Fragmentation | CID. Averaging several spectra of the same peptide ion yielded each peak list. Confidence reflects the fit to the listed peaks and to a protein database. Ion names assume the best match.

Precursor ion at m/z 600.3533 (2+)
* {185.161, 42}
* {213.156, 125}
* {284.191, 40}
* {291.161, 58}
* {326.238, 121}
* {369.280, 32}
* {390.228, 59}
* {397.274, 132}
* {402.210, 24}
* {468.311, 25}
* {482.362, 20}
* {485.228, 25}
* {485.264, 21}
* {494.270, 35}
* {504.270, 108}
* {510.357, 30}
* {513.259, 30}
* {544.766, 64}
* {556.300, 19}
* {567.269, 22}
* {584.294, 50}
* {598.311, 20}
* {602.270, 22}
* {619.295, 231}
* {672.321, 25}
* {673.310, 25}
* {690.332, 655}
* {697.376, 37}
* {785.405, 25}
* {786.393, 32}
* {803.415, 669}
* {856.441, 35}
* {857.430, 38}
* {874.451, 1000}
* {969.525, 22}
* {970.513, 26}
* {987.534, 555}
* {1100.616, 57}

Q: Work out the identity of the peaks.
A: 185.161: a2 | 213.156: b2 | 291.161: y3 | 326.238: b3 | 369.280: a4 | 390.228: y4 | 397.274: b4 | 402.210: y8++ | 482.362: a5 | 485.264: y10-H2O++ | 494.270: y10++ | 504.270: y5 | 510.357: b5 | 602.270: y6-NH3 | 619.295: y6 | 672.321: y7-H2O | 673.310: y7-NH3 | 690.332: y7 | 785.405: y8-H2O | 786.393: y8-NH3 | 803.415: y8 | 856.441: y9-H2O | 857.430: y9-NH3 | 874.451: y9 | 969.525: y10-H2O | 970.513: y10-NH3 | 987.534: y10 | 1100.616: y11

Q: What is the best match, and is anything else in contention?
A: VLIALADNVGSK
Estimated confidence: 99%

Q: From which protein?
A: Large ribosomal subunit protein uL10 (RP-P0, O24573), residues 28 to 39.

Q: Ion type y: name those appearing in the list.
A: y3, y4, y5, y6, y7, y8, y9, y10 and y11.